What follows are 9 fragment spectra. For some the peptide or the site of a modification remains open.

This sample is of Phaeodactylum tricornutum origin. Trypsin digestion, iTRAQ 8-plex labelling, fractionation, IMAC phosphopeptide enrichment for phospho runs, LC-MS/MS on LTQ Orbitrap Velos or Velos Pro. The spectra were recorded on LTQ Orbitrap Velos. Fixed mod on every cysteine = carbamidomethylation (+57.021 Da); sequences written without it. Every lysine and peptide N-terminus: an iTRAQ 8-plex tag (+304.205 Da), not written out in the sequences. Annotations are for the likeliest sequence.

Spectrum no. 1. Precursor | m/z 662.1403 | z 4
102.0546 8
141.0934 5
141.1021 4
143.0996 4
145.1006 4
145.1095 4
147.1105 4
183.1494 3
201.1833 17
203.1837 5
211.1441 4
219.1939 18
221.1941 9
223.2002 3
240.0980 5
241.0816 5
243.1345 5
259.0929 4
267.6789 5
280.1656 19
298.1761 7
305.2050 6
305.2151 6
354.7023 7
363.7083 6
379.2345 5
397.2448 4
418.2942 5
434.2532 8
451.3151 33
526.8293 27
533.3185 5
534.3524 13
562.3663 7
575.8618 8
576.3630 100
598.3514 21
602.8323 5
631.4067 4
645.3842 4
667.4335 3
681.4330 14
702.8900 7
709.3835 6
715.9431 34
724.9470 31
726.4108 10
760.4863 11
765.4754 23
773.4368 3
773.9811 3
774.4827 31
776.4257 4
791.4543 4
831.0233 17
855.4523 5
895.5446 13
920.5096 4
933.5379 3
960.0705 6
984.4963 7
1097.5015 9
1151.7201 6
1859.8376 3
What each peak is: 576.3630: b5(2+) | 715.9431: b8-18(2+) | 451.3151: y1 | 724.9470: b8(2+) | 774.4827: b9(2+) | 526.8293: b4(2+) | 765.4754: b9-18(2+) | 598.3514: y2 | 280.1656: internal-PLS-18 | 831.0233: b10(2+) | 681.4330: b7(2+) | 895.5446: b11(2+) | 534.3524: y2-64 | 726.4108: y3 | 434.2532: b1 | 102.0546: immonium E | 298.1761: internal-PLS | 984.4963: y5 | 960.0705: b12(2+) | 1151.7201: b5 | 709.3835: y3-17 | 305.2151: tag ion | 363.7083: y3(2+) | 855.4523: y4 | 533.3185: b2 | 241.0816: internal-EE-18 | 243.1345: internal-LE | 211.1441: internal-PL | 397.2448: internal-VPLS | 259.0929: internal-EE | 791.4543: y4-64 | 183.1494: internal-PL-28
Top candidate: EVSKVPLSVLEEQM[+15.9949]K with an M+1 precursor - secure

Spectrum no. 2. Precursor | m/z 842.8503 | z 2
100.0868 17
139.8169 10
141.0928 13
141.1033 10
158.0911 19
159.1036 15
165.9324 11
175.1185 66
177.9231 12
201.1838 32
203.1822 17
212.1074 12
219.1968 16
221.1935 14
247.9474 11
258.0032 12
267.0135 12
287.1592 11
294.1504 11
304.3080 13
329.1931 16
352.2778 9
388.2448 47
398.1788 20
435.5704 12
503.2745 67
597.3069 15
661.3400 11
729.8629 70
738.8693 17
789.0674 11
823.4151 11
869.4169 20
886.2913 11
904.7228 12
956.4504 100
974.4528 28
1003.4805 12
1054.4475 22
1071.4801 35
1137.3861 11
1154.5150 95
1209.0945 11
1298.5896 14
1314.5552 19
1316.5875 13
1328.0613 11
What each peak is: nothing assigned
Top candidate: no confident match

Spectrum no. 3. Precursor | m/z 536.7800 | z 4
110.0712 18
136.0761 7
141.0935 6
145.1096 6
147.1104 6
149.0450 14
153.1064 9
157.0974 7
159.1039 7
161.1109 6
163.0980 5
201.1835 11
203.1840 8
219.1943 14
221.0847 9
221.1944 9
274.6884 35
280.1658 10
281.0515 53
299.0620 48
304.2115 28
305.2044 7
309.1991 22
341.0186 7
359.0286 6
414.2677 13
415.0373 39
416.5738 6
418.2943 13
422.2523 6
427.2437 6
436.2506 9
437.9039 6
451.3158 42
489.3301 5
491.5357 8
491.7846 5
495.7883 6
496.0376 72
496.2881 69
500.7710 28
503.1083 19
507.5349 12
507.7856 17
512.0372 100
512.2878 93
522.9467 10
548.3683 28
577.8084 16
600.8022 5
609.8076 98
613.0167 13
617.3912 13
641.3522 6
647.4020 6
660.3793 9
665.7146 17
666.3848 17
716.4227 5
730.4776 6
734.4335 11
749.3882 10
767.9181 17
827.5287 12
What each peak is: 512.0372: p-98(4+) | 609.8076: b9(2+) | 512.2878: p-98(4+) 13C | 451.3158: y1 | 274.6884: y2(2+) | 548.3683: y2 | 500.7710: b7(2+) | 309.1991: y3-98(2+) | 110.0712: immonium H | 617.3912: y3-98 | 418.2943: b1 | 414.2677: y5-98(2+) | 827.5287: y5-98 | 734.4335: b5 | 749.3882: b12-98(2+) | 436.2506: b6(2+) | 647.4020: b4 | 427.2437: b6-18(2+) | 730.4776: y4-98 | 600.8022: b9-18(2+) | 489.3301: b2 | 716.4227: b5-18
Top candidate: LAGTSHEAM[+15.9949]PLS[+79.9663]PK with an M+1 precursor - secure

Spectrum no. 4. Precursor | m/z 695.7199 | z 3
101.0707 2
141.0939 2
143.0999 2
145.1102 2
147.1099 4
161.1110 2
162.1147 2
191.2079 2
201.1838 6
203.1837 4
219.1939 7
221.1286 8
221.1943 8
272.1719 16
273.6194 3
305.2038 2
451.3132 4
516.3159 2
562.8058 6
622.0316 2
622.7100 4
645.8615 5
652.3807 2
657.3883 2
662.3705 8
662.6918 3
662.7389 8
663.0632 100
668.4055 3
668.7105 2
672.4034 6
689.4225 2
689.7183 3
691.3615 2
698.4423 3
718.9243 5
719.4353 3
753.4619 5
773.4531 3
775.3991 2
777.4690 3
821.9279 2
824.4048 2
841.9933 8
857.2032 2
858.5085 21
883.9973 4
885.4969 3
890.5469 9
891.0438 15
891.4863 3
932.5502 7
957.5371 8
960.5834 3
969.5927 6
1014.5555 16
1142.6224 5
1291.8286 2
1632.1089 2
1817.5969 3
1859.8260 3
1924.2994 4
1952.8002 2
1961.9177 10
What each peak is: nothing assigned
Top candidate: unidentified

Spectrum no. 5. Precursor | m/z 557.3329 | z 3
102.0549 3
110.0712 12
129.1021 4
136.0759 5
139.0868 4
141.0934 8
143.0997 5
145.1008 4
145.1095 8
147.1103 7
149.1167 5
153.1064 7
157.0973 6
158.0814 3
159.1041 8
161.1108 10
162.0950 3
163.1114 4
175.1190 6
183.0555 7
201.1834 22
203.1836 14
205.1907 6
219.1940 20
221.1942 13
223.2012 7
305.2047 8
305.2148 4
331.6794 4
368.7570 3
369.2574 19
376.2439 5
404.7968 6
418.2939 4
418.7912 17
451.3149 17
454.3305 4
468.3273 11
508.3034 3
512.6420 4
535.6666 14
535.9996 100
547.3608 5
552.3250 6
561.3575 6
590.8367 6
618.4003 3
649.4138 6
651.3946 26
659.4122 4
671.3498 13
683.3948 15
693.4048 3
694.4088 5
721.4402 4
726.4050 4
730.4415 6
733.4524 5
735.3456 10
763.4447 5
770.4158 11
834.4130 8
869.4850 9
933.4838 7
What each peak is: nothing assigned
Top candidate: no peptide assigned

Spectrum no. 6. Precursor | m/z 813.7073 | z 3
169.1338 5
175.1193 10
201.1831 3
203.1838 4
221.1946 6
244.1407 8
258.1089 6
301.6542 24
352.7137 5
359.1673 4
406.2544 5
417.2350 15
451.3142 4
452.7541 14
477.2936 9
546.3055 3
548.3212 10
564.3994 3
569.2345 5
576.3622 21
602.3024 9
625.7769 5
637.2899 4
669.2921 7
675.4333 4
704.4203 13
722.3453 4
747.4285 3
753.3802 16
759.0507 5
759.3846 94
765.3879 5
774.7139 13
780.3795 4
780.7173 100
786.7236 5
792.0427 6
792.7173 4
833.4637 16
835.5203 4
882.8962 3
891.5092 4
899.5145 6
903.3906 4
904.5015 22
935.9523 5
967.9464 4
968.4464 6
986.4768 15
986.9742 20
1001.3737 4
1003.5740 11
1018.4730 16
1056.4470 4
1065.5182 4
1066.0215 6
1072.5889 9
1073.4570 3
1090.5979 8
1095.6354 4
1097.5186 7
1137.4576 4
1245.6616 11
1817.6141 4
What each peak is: nothing assigned
Top candidate: not identified

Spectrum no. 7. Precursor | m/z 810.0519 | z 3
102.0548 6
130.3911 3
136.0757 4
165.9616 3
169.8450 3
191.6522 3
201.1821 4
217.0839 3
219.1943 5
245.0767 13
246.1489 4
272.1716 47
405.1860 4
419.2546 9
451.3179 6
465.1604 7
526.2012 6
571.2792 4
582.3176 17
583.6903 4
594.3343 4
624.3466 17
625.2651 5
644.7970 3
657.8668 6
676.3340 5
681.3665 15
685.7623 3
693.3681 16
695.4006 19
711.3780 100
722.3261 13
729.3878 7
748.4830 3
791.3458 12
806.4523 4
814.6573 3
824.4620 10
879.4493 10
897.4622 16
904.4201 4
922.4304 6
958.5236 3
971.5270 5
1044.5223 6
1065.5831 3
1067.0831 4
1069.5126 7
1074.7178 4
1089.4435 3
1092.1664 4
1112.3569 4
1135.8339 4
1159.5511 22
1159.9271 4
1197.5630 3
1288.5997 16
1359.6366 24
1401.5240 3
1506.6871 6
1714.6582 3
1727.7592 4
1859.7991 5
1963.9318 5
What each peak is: 711.3780: y7-98 | 272.1716: y2 | 1359.6366: b9 | 1159.5511: b7 | 695.4006: b3 | 624.3466: y6-98 | 582.3176: b2 | 897.4622: b5 | 1288.5997: b8 | 245.0767: internal-DE | 722.3261: y6 | 791.3458: y7-18 | 879.4493: b5-18 | 824.4620: y8-98 | 419.2546: b1 | 465.1604: internal-DSFD | 1069.5126: y9 | 526.2012: y4 | 1506.6871: b10 | 102.0548: immonium E | 1044.5223: b6 | 922.4304: y8 | 971.5270: y9-98 | 625.2651: y5 | 904.4201: y8-18 | 136.0757: immonium Y | 405.1860: y7(2+) | 217.0839: internal-DE-28
Top candidate: NYLDSFDEAFLSPVSS[+79.9663]PR - probable

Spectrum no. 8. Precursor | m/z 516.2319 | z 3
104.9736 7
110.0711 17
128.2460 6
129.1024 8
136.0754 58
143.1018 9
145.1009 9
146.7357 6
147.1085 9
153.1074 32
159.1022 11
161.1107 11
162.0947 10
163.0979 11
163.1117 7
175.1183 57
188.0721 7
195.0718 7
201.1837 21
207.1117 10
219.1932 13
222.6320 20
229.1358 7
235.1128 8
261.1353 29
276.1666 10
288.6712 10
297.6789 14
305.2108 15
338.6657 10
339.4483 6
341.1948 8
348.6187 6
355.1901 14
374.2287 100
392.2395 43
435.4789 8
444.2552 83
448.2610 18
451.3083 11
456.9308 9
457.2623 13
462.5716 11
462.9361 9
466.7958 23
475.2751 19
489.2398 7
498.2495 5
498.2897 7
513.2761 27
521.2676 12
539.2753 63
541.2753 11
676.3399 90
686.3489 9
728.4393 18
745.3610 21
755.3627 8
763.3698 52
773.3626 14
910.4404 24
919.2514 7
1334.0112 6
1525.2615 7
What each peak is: 676.3399: y6-98 | 444.2552: y4 | 539.2753: b2 | 136.0754: immonium Y | 175.1183: y1 | 763.3698: y7-98 | 392.2395: b1 | 513.2761: y5-98 | 910.4404: y8-98 | 222.6320: y4(2+) | 475.2751: b2-64 | 305.2108: tag ion | 773.3626: b4 | 521.2676: b2-18 | 338.6657: y6-98(2+) | 276.1666: y2 | 686.3489: b3 | 755.3627: b4-18
Top candidate: SM[+15.9949]FSYS[+79.9663]PATR - secure

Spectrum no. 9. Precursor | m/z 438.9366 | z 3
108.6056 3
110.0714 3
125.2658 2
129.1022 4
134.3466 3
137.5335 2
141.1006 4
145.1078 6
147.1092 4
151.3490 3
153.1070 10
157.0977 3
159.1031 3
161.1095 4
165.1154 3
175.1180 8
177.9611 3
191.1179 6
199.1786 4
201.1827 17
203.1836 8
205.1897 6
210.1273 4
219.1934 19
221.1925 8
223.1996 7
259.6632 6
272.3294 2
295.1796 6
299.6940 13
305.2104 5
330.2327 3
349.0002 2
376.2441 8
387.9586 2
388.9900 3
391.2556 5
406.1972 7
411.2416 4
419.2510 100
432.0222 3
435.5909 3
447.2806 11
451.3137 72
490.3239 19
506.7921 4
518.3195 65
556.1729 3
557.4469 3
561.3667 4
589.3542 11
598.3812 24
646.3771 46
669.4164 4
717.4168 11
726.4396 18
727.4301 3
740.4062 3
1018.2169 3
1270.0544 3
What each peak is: 419.2510: b1 | 451.3137: y1 | 518.3195: b2 | 646.3771: b4 | 598.3812: y2 | 490.3239: a2 | 726.4396: y4 | 299.6940: y2(2+) | 717.4168: b5 | 589.3542: b3 | 305.2104: tag ion | 391.2556: a1 | 669.4164: y3 | 561.3667: a3
Top candidate: NVAGAFK - secure